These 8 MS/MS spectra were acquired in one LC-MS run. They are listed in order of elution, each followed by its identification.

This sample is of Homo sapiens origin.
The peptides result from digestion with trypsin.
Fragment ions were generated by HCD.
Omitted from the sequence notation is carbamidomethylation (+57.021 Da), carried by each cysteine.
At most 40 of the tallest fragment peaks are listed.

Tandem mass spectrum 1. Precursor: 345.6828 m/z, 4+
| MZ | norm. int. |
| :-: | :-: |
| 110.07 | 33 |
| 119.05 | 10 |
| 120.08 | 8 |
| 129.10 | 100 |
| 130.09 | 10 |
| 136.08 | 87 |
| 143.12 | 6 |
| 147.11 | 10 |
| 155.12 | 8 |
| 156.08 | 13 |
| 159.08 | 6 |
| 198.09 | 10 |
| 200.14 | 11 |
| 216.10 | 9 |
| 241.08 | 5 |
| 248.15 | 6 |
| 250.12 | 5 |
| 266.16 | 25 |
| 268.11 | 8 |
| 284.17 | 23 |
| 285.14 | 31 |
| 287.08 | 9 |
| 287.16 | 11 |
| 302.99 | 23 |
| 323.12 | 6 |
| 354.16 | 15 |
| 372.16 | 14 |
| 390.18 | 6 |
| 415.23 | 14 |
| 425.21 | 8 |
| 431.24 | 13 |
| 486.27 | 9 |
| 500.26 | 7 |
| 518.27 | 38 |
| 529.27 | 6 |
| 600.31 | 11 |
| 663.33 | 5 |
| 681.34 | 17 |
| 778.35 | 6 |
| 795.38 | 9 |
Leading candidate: VAKASGANYSFHK (confidence 99%)
Modifications: none
Backbone bonds with an ion: 6 of 12
Species: Homo sapiens
Order not fixed by the main ion series: V1-A7
Fragment annotation:
- 129.10: y1-H2O
- 136.08: imm(Y)
- 518.27: y4
- 110.07: imm(H)
- 285.14: internal FH
- 266.16: y2-H2O
- 284.17: y2
- 681.34: y5
- 431.24: y3
- 200.14: internal AK
- 198.09: internal ASG-H2O
- 147.11: y1
- 130.09: y1-NH3
- 795.38: y6
- 216.10: internal ASG
- 120.08: imm(F)
- 500.26: y4-H2O
- 778.35: y6-NH3
- 143.12: a2
- 159.08: internal AS
- 663.33: y5-H2O

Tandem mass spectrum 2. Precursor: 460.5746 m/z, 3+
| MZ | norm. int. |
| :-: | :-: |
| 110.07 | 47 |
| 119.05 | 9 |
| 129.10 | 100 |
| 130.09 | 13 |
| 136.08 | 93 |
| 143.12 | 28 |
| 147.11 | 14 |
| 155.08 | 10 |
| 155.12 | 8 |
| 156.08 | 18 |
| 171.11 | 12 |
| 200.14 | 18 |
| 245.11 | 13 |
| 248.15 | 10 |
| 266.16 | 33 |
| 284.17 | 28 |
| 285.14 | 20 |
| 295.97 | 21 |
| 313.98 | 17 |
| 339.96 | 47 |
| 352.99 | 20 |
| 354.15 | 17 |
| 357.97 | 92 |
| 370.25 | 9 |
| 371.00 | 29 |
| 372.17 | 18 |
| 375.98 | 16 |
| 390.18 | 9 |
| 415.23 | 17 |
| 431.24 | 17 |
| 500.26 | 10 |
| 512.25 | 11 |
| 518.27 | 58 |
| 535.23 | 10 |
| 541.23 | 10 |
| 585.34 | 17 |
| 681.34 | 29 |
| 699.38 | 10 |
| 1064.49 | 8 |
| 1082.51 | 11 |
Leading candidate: VAKASGANYSFHK (confidence 99%)
Modifications: none
Backbone bonds with an ion: 8 of 12
Species: Homo sapiens
Order not fixed by the main ion series: V1-A2, K3-A4, S5-A7
Fragment annotation:
- 129.10: y1-H2O
- 136.08: imm(Y)
- 518.27: y4
- 110.07: imm(H)
- 266.16: y2-H2O
- 681.34: y5
- 284.17: y2
- 143.12: a2
- 285.14: internal FH
- 200.14: internal AK
- 372.17: internal SFH
- 431.24: y3
- 354.15: internal SFH-H2O
- 585.34: b7
- 147.11: y1
- 130.09: y1-NH3
- 171.11: b2
- 535.23: internal YSFH
- 699.38: b8
- 500.26: y4-H2O
- 370.25: b4
- 1064.49: y10-NH3

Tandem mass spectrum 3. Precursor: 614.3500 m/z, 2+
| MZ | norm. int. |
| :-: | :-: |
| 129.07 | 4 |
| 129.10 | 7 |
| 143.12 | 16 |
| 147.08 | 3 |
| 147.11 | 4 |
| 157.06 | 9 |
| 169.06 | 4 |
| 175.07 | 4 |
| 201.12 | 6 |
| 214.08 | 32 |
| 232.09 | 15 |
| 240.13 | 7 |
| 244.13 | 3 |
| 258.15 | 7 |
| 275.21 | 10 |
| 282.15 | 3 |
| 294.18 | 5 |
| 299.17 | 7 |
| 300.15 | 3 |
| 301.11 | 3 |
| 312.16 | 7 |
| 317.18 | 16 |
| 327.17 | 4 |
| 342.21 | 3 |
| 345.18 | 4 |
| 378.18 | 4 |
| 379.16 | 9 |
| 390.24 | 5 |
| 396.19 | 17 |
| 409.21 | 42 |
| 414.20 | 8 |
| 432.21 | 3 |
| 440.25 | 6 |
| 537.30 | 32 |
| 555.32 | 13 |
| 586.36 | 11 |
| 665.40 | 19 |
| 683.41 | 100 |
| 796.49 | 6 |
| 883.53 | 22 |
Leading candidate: SSGISLPPVDKK (confidence 99%)
Modifications: none
Backbone bonds with an ion: 9 of 11
Species: Homo sapiens
Order not fixed by the main ion series: P8-V9
Fragment annotation:
- 683.41: y6
- 409.21: internal PPVD
- 214.08: b3-H2O
- 537.30: internal PPVDK
- 883.53: y8
- 665.40: y6-H2O
- 317.18: a4
- 232.09: b3
- 586.36: y5
- 275.21: y2
- 157.06: b2-H2O
- 414.20: b5-H2O
- 258.15: internal SGI
- 312.16: internal PVD
- 240.13: internal SGI-H2O
- 129.10: y1-H2O
- 440.25: internal PVDK
- 796.49: y7
- 201.12: internal IS
- 390.24: y3
- 294.18: internal PPV
- 175.07: b2
- 327.17: b4-H2O
- 345.18: b4
- 147.11: y1
- 244.13: internal DK
- 432.21: b5
- 147.08: a2
- 342.21: y6^2

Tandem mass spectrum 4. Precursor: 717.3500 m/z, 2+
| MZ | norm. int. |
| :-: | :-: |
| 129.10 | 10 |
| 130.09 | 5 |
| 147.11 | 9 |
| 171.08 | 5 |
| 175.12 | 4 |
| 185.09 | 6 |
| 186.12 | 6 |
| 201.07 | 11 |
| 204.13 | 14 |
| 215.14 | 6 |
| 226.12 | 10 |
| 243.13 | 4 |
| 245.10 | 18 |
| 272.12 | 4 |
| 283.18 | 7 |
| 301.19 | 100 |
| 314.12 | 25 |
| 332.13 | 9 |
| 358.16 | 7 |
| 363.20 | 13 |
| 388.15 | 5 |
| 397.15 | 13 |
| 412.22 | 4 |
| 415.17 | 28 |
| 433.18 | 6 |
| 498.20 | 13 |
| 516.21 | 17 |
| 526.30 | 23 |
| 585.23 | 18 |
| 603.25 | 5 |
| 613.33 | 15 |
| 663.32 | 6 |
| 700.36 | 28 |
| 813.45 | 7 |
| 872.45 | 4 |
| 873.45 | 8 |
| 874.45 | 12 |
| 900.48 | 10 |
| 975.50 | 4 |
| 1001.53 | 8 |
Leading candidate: [+42.0106]-AMSTTSISSPQPGK (confidence 99%)
Modifications: acetylation on the N-terminus
Backbone bonds with an ion: 11 of 13
Species: Homo sapiens
Order not fixed by the main ion series: A1-M2, P10-Q11
Fragment annotation:
- 301.19: y3
- 700.36: y7
- 415.17: b4-H2O
- 314.12: b3-H2O
- 526.30: y5
- 245.10: b2
- 516.21: b5-H2O
- 613.33: y6
- 204.13: y2
- 900.48: y9
- 129.10: y1-H2O
- 226.12: internal PQ
- 147.11: y1
- 332.13: b3
- 1001.53: y10
- 283.18: y3-H2O
- 813.45: y8
- 186.12: y2-H2O
- 433.18: b4
- 185.09: internal SP
- 603.25: b6-H2O
- 130.09: y1-NH3
- 272.12: internal SSP
- 412.22: y4-NH3

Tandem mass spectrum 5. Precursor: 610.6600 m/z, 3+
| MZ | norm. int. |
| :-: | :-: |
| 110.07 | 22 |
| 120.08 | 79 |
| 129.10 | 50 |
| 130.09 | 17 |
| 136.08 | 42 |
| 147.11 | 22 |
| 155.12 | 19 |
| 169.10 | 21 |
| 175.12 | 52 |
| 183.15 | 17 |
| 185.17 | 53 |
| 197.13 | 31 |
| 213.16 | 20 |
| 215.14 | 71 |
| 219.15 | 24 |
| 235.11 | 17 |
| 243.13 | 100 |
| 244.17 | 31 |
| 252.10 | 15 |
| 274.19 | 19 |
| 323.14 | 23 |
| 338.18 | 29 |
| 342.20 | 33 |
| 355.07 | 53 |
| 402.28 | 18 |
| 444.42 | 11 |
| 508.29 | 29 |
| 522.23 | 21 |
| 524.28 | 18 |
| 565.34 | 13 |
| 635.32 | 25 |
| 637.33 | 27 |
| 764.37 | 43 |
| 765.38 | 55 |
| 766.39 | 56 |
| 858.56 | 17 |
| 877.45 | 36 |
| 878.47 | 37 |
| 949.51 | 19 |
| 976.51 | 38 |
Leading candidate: AANLSRNGPALQEAYVR (confidence 90%)
Modifications: none
Backbone bonds with an ion: 7 of 16
Species: Homo sapiens
Order not fixed by the main ion series: A1-P9, A14-Y15
Fragment annotation:
- 766.39: b8-H2O
- 765.38: y6
- 175.12: y1
- 136.08: imm(Y)
- 878.47: y7
- 508.29: y4
- 637.33: y5
- 949.51: y8
- 274.19: y2
- 524.28: b11-H2O^2

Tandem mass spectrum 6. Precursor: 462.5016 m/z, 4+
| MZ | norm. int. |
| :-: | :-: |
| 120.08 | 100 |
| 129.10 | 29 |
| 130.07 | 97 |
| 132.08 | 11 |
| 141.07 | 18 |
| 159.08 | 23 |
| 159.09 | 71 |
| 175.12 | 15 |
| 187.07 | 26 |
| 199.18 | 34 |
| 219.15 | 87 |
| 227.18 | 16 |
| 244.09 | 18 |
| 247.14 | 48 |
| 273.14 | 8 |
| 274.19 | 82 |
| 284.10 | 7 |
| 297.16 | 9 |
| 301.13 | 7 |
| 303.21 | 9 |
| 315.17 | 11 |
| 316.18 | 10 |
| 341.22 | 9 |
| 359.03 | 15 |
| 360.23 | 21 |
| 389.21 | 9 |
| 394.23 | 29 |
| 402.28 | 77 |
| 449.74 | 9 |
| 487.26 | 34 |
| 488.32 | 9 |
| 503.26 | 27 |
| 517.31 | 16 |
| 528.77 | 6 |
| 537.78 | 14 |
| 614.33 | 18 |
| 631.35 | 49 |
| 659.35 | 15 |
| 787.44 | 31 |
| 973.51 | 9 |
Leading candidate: FVLINWTGEGVNDVRK (confidence 99%)
Modifications: none
Backbone bonds with an ion: 9 of 15
Species: Homo sapiens
Order not fixed by the main ion series: F1-V2, I4-W6, G8-E9, G10-V11, R15-K16
Fragment annotation:
- 120.08: imm(F)
- 219.15: a2
- 402.28: y3
- 159.09: imm(W)
- 631.35: y5
- 247.14: b2
- 487.26: y9^2
- 199.18: internal LI-CO
- 787.44: y7
- 129.10: y1-H2O
- 394.23: y7^2
- 187.07: internal GE
- 159.08: internal TG
- 360.23: b3
- 614.33: y5-NH3
- 141.07: internal TG-H2O
- 244.09: internal GEG
- 517.31: y4
- 227.18: internal LI
- 537.78: y10^2
- 316.18: y5^2
- 449.74: y8-H2O^2
- 303.21: y2
- 973.51: y9
- 341.22: internal LIN
- 273.14: internal NW-CO
- 301.13: internal NW
- 528.77: y10-H2O^2

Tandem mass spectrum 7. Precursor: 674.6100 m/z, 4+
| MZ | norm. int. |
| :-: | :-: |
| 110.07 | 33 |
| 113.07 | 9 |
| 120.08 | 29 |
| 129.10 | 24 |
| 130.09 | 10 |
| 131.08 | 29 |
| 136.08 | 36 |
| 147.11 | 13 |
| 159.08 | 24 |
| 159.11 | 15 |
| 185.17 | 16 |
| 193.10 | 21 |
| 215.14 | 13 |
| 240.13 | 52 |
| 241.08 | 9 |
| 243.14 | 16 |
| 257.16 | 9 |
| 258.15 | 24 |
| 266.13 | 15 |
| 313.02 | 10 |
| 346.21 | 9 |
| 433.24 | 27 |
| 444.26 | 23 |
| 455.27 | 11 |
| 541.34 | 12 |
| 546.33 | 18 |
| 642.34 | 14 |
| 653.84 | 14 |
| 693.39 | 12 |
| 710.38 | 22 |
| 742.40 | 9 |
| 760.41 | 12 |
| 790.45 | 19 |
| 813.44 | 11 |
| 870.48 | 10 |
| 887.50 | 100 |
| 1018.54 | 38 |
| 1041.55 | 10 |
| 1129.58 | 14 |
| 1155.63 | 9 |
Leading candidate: ASVLEEELKDALIHQMPPFISAQK via the M+1 peak (confidence 90%)
Modifications: none
Backbone bonds with an ion: 11 of 23
Species: Homo sapiens
Order not fixed by the main ion series: A1-S2, L4-I13, H14-Q15, A22-Q23
Fragment annotation:
- 887.50: y8
- 240.13: b3-H2O
- 1018.54: y9
- 110.07: imm(H)
- 120.08: imm(F)
- 131.08: a2
- 433.24: y4
- 129.10: y1-H2O
- 159.08: b2
- 258.15: b3
- 444.26: y8^2
- 790.45: y7
- 546.33: y5
- 243.14: internal LE
- 266.13: internal HQ
- 642.34: y11^2
- 1129.58: y10-NH3
- 215.14: internal LE-CO
- 147.11: y1
- 693.39: y6
- 455.27: internal PPFI
- 130.09: y1-NH3
- 870.48: y8-NH3
- 346.21: y3
- 257.16: y2-H2O

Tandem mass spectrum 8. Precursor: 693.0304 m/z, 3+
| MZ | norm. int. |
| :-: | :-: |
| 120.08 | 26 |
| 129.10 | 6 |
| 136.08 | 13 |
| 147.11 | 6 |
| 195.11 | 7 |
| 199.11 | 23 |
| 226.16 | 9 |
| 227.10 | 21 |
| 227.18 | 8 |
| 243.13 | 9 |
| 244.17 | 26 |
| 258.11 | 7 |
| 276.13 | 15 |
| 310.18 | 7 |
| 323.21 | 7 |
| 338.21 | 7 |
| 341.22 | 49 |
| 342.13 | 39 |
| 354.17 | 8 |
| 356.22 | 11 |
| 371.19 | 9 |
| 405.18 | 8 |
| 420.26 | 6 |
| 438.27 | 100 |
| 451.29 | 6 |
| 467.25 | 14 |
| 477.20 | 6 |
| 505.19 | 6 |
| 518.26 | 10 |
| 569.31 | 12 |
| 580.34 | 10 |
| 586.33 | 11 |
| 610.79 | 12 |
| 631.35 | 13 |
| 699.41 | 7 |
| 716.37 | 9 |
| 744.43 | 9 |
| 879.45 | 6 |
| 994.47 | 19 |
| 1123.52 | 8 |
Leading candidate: FQELLLLPEDYFMPPPK (confidence 99%)
Modifications: none
Backbone bonds with an ion: 14 of 16
Species: Homo sapiens
Order not fixed by the main ion series: F1-Q2, Y11-F12
Fragment annotation:
- 438.27: y4
- 341.22: y3
- 342.13: internal PED
- 120.08: imm(F)
- 244.17: y2
- 199.11: internal PE-CO
- 227.10: internal PE
- 994.47: y8
- 276.13: b2
- 136.08: imm(Y)
- 631.35: b5
- 610.79: y10^2
- 569.31: y5
- 356.22: internal ELL
- 518.26: b4
- 744.43: b6
- 243.13: internal EL
- 226.16: y2-H2O
- 371.19: internal QEL
- 405.18: b3
- 227.18: internal LL
- 1123.52: y9
- 195.11: internal PP
- 258.11: internal QE
- 338.21: internal ELL-H2O
- 323.21: y3-H2O
- 879.45: y7
- 129.10: y1-H2O
- 147.11: y1
- 505.19: internal PEDY
- 420.26: y4-H2O